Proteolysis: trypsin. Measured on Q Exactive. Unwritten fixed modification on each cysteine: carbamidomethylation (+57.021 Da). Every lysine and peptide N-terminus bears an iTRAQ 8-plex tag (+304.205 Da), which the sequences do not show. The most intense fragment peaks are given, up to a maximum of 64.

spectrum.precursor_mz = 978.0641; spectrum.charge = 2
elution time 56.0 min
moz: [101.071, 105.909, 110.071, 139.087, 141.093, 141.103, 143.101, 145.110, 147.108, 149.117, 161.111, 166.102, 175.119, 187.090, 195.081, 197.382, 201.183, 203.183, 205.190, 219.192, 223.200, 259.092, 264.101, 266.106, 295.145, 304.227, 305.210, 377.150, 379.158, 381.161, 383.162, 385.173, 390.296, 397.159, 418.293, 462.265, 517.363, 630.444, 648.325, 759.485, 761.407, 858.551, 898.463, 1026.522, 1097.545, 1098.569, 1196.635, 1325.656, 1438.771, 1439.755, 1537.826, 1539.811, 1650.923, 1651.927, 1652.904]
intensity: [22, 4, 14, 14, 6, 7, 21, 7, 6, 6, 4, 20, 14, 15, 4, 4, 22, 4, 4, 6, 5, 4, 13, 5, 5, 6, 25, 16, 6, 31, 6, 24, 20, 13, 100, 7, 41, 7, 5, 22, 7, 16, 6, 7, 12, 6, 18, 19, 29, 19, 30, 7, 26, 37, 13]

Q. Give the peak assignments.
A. {"y(1)": 175.119, "y(4)": 462.265, "y(6)": 648.325, "y(7)": 761.407, "y(8)": 898.463, "y(9)": 1026.522, "y(10)": 1097.545, "y(11)": 1196.635, "y(12)": 1325.656, "y(13)": 1438.771, "y(14)": 1537.826, "b(1)": 418.293, "b(2)": 517.363, "b(3)": 630.444, "b(4)": 759.485, "b(5)": 858.551, "a(1)": 390.296, "Imm-Q": 101.071, "Imm-H": 110.071, "intact tag": 305.210}

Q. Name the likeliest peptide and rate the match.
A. LVLEVAQHLGESTVR (confidence 99%)

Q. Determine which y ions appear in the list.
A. y1, y4, y6, y7, y8, y9, y10, y11, y12, y13 and y14.

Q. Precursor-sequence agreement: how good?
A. Against the calculated m/z of 978.0650, the error is -0.9 ppm.

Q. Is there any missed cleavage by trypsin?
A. No missed cleavages.